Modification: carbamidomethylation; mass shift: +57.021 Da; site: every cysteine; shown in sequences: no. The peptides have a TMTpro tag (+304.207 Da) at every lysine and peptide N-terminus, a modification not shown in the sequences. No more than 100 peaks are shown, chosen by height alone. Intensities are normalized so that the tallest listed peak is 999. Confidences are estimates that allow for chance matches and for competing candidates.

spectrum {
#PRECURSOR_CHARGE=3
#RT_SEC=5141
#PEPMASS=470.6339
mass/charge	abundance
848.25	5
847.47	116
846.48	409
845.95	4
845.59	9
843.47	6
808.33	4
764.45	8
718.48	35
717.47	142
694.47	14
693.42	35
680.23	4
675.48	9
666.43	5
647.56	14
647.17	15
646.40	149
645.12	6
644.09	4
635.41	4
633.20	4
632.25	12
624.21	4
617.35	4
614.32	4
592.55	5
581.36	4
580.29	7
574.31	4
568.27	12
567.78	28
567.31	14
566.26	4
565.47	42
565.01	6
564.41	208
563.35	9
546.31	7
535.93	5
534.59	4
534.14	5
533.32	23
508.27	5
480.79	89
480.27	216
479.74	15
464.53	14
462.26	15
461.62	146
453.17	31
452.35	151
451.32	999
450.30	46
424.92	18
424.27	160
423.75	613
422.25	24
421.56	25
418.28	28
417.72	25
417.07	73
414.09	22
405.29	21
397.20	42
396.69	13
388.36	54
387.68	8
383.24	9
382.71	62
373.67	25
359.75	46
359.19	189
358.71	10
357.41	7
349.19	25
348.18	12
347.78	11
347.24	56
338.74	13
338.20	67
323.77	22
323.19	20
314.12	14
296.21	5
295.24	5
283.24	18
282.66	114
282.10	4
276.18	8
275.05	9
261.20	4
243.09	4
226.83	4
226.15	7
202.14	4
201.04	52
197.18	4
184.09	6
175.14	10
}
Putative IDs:
* DILAELK (firm)
PTMs: only the fixed ones
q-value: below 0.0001
Neutral mass: 1408.880 Da
Residues whose order the peaks leave open: D1-I2
Matched peaks:
282.66 → y2^2+
347.24 → y3^2+
359.19 → b4^2+
382.71 → y4^2+
423.75 → b5^2+
451.32 → y1
452.35 → y1 iso1
480.27 → b6^2+
533.32 → b2
534.14 → b2 iso1
564.41 → y2
646.40 → b3
693.42 → y3
694.47 → y3 iso1
717.47 → b4
718.48 → b4 iso1
846.48 → b5
847.47 → b5 iso1

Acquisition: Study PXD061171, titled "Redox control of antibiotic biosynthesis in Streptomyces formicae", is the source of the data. The sample was obtained from Streptomyces formicae. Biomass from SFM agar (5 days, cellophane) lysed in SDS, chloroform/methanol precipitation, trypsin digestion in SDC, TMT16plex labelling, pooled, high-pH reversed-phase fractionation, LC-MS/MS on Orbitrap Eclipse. Conditions of this sample: material: whole-cell biomass; medium: SFM agar; time: 5 days growth. Digestion protease: trypsin. Spectra were recorded on Orbitrap Eclipse using CID fragmentation. Fragment masses are of low resolution, good to about 0.5 m/z.